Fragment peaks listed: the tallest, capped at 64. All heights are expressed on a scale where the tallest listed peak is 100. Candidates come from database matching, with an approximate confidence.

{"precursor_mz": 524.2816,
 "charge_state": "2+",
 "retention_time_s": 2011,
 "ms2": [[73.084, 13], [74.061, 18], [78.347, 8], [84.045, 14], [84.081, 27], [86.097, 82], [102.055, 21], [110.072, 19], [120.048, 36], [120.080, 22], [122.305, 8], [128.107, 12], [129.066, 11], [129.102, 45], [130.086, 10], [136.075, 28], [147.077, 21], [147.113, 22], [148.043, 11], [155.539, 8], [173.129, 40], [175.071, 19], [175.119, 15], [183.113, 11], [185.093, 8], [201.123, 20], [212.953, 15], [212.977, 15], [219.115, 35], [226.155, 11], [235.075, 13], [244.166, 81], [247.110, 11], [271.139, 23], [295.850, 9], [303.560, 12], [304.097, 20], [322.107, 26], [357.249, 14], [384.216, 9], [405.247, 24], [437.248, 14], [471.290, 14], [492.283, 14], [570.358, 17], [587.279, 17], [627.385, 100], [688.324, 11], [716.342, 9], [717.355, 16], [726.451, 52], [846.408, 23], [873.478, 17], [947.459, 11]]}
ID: SSM[+15.9949]VGVNLPK
Certainty: near certain, 99%
Modified residues: oxidation on M3; Elemental formula: C44H78N12O15S; Matched intensity: 59%; Bond coverage: 8 of 9; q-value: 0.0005; Measured neutral mass: 1046.549 Da; Residues the ladder does not order: none
Labelled peaks:
627.385	y6
86.097	imm. L/I
244.166	y2
726.451	y7
129.102	y1-H2O
219.115	internal M[+15.9949]V-CO
84.081	imm. K-NH3
322.107	b3
405.247	y8-CH4SO^2
271.139	internal GVN
147.113	y1
147.077	a2
304.097	b3-H2O
175.071	b2
873.478	y8
570.358	y5
437.248	y8^2
471.290	y4
357.249	y3
235.075	internal SM[+15.9949]
226.155	y2-H2O
247.110	internal M[+15.9949]V
130.086	y1-NH3

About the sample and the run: Sampled organism(s): Bos taurus. Protein cleavage by trypsin. Instrument: Q Exactive HF.